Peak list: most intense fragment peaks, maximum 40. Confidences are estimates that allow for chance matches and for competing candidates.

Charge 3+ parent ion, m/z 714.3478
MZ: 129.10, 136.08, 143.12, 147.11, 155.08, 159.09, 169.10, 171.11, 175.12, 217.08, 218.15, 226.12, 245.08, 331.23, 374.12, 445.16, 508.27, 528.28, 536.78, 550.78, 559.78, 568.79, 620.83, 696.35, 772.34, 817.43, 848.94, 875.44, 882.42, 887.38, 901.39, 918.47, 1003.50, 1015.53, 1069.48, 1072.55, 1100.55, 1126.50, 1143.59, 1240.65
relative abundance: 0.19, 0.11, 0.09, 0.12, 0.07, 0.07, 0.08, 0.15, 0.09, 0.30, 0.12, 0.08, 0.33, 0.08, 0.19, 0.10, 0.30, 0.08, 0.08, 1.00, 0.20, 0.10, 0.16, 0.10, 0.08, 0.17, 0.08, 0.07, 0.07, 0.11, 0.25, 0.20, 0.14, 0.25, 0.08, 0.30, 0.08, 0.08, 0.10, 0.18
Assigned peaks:
147.11  y1 +K
218.15  y2 +A
331.23  y3 +L
817.43  y7
918.47  y8 +T
1015.53  y9 +P
508.27  y9(2+)
1072.55  y10 +G
536.78  y10(2+)
1143.59  y11 +A
1240.65  y12 +P
620.83  y12(2+)
848.94  y16(2+)
245.08  b2 +DE
374.12  b3 +E
445.16  b4 +A
772.34  b7 +AKQ
901.39  b8 +E
1069.48  b10 +PA
1126.50  b11 +G
129.10  y1-H2O
217.08  a2
155.08  internal-GP
169.10  internal-PA
226.12  internal-PAG
Peptide call: DEEAAKQEPAGPTDEEILAK
Conf.: 0.99
Theoretical neutral mass: 2140.0172 Da
Precursor mass error: +2.1 ppm
Share of listed intensity explained: 62%
Cleavages seen: 13 of 19
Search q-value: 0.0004
Order not shown by the fragments: D1-E2, A5-Q7, D14-I17

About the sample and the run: enzyme=trypsin. Fragmented by HCD.